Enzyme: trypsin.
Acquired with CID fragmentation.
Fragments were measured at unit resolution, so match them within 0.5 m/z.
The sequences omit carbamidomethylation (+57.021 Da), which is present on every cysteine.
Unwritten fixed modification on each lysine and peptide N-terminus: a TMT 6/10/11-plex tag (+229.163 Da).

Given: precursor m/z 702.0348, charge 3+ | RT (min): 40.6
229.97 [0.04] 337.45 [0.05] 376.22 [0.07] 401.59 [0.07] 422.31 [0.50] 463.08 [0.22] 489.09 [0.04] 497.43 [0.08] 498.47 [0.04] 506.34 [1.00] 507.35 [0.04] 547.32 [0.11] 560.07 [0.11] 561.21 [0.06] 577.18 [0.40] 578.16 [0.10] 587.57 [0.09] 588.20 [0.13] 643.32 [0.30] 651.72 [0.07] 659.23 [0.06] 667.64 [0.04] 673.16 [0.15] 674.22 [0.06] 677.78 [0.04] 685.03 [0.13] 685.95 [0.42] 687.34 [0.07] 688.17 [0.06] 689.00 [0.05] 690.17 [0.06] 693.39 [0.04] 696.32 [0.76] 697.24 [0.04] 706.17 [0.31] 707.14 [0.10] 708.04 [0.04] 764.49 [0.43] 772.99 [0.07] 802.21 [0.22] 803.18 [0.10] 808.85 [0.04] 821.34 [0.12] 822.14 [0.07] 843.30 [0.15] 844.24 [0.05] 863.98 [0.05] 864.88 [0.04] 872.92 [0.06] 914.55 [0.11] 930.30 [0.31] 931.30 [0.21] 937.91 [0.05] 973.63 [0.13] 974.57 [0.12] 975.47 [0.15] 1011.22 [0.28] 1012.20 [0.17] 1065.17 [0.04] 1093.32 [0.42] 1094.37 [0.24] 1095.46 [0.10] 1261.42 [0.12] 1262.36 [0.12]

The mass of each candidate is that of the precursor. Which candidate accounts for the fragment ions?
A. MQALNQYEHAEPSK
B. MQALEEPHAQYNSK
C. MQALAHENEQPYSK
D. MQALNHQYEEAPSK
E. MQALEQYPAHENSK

Pick E, MQALEQYPAHENSK. Per candidate, the matched b and y ions number 13 for A, 16 for B, 12 for C, 11 for D and 24 for E.

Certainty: 99%
Identified fragments:
422.31	y5 2+
463.08	y2
489.09	b2
506.34	y7 2+
547.32	b7 2+
560.07	b3
577.18	y3
578.16	y3 isotope
588.20	y8 2+
651.72	y9 2+
673.16	b4
674.22	b4 isotope
706.17	y4
707.14	y4 isotope
764.49	b11 2+
772.99	y11 2+
802.21	b5
803.18	b5 isotope
821.34	b12 2+
843.30	y5
844.24	y5 isotope
930.30	b6
931.30	b6 isotope
1011.22	y7
1012.20	y7 isotope
1093.32	b7
1094.37	b7 isotope
1261.42	b9
1262.36	b9 isotope